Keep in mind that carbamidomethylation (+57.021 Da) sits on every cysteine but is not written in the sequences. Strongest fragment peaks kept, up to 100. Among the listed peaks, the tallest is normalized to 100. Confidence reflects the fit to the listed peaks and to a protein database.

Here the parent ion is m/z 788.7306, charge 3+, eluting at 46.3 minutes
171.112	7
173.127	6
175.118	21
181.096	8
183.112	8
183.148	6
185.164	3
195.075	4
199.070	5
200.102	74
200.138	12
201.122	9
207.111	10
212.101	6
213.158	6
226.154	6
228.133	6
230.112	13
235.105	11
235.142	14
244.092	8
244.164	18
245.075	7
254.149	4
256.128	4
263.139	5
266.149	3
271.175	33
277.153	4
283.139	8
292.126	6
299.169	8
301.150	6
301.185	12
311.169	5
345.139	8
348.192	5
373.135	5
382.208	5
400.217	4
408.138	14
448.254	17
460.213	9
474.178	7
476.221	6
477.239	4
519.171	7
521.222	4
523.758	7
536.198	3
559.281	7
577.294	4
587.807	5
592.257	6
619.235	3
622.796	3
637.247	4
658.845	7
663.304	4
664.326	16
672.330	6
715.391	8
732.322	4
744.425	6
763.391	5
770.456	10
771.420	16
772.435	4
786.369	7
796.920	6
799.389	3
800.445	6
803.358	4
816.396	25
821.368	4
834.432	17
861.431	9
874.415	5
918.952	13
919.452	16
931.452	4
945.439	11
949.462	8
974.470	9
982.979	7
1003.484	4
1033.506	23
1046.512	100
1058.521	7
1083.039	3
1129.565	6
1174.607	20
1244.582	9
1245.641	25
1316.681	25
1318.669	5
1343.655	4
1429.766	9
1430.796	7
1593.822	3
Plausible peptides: {"AGAVTQDEYLAAKPDAVSEFGPK": "99%"}
Modifications: none
Mass error: +2.3 ppm
Share of listed intensity explained: 67%
Backbone bonds with an ion: 19 of 22
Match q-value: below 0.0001
Order not fixed by the main ion series: A1-A3, P22-K23
Marked peaks:
internal-AV	171.11
internal-VT-CO	173.13
internal-VT-H2O	183.11
b3	200.10
internal-AK	200.14
internal-VT	201.12
internal-TQ-H2O	212.10
y2-H2O	226.15
internal-GAV	228.13
internal-TQ	230.11
internal-QD	244.09
y2	244.16
internal-DE	245.08
a4	271.18
internal-YL	277.15
b4	299.17
y3	301.19
internal-TQD	345.14
internal-YLA	348.19
internal-QDE	373.14
b5	400.22
internal-DEY	408.14
y4	448.25
internal-TQDE	474.18
internal-DEYL	521.22
y10^2+	523.76
internal-QDEY	536.20
y5-H2O	559.28
y5	577.29
y11^2+	587.81
y13^2+	658.85
y6	664.33
y14^2+	715.39
y7	763.39
y15^2+	796.92
y8	834.43
y16^2+	861.43
y17^2+	918.95
y17^2+ M+1	919.45
y9-H2O	931.45
y9	949.46
y18-NH3^2+	974.47
y18^2+	982.98
y19^2+	1033.51
y10	1046.51
y20^2+	1083.04
y11	1174.61
y12	1245.64
y13	1316.68
b13	1318.67
y14	1429.77

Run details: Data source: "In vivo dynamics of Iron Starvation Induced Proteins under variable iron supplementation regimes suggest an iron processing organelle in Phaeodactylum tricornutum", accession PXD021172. Organism of origin: Phaeodactylum tricornutum. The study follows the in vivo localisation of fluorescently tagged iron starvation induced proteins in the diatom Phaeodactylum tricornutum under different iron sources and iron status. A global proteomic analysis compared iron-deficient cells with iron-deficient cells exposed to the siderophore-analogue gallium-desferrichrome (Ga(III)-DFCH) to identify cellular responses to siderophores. Conditions of this sample: material: cells. The proteins were cleaved with trypsin. Mass spectrometer: Q Exactive Plus.